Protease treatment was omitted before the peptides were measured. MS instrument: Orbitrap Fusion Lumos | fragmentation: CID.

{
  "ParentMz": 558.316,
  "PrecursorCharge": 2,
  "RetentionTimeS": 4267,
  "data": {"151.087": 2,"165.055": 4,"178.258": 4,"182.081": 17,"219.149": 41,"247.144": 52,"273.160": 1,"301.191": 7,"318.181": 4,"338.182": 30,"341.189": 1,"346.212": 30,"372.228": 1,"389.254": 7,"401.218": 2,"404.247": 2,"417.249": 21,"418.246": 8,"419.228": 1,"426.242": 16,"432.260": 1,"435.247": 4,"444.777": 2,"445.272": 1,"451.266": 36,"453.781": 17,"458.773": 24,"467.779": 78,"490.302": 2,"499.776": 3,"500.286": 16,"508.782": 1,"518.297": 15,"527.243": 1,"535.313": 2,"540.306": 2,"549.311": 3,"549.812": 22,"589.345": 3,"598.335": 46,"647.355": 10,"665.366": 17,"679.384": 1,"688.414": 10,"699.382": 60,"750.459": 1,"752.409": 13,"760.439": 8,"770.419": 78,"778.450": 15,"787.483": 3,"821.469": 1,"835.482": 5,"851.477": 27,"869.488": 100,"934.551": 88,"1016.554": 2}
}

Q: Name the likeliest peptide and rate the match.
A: VFVATFLRY
How sure: 0.99
Other contenders: n/a

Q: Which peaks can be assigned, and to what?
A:
| m/z | ion |
|---|---|
| 869.488 | y7 |
| 934.551 | b8 |
| 770.419 | y6 |
| 467.779 | b8++ |
| 699.382 | y5 |
| 247.144 | b2 |
| 598.335 | y4 |
| 219.149 | a2 |
| 451.266 | y3 |
| 346.212 | b3 |
| 338.182 | y2 |
| 851.477 | y7-H2O |
| 458.773 | b8-H2O++ |
| 417.249 | b4 |
| 665.366 | b6 |
| 182.081 | y1 |
| 426.242 | y7-H2O++ |
| 500.286 | b5-H2O |
| 778.450 | b7 |
| 518.297 | b5 |
| 752.409 | y6-H2O |
| 647.355 | b6-H2O |
| 760.439 | b7-H2O |
| 389.254 | a4 |
| 318.181 | internal FVA |
| 435.247 | y7++ |
| 499.776 | y8-H2O++ |
| 549.311 | precursor-H2O++ |
| 1016.554 | y8 |
| 490.302 | a5 |
| 750.459 | a7 |
| 341.189 | y5-H2O++ |
| 419.228 | internal FVAT |
| 508.782 | y8++ |

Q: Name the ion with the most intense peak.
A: Peak m/z 869.488 -> y7: the last 7 residues (VATFLRY), charge 1+.

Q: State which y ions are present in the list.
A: y1, y2, y3, y4, y5, y6, y7 and y8.

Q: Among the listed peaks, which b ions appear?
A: b2, b3, b4, b5, b6, b7 and b8.